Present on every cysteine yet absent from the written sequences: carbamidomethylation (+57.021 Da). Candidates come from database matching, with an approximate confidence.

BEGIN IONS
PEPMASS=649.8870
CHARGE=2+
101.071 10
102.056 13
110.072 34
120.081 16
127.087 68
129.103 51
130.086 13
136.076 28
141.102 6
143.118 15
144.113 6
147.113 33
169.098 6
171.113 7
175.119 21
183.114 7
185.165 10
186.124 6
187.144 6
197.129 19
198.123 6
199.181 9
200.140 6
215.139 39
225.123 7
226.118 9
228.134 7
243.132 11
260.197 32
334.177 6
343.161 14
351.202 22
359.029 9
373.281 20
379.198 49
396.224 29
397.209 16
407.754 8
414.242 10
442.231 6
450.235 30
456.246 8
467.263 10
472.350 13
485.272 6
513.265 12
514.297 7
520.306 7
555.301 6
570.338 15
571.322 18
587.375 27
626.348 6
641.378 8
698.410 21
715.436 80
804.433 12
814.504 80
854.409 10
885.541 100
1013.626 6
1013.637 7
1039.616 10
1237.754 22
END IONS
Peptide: ELK(+43.01)AVQDVILK
Conf.: strong
Modifications: carbamylation on K3 | Theoretical neutral mass: 1297.7606 Da | Share of listed intensity explained: 59% | Bond coverage: 9 of 10
Marked peaks: 101.071 imm(Q), 102.056 a1, 129.103 y1-H2O, 130.086 y1-NH3, 143.118 int AV-CO, 147.113 y1, 171.113 int AV, 200.140 int VQ-CO, 215.139 a2, 225.123 b2-H2O, 228.134 int VQ, 243.132 b2, 260.197 y2, 343.161 int VQD, 373.281 y3, 396.224 b3-H2O, 397.209 b3-NH3, 407.754 y7(2+), 442.231 int VQDV, 456.246 int QDVI, 467.263 b4-H2O, 472.350 y4, 485.272 b4, 520.306 y9-NH3(2+), 587.375 y5, 641.378 p-NH3(2+), 698.410 y6-NH3, 715.436 y6, 814.504 y7, 885.541 y8, 1039.616 y9-NH3

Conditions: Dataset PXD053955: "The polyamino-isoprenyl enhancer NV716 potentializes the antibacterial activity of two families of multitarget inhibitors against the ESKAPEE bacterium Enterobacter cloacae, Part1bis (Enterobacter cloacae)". Taxonomy: Enterobacter cloacae. The sample: strain: ATCC 23355; material: cell lysate; extract: streptavidin enrichment of click-labelled proteins. The enzyme used for digestion was trypsin. Instrument for these spectra: Q Exactive Plus. Charge deconvolution was applied to those fragments whose charge was readable.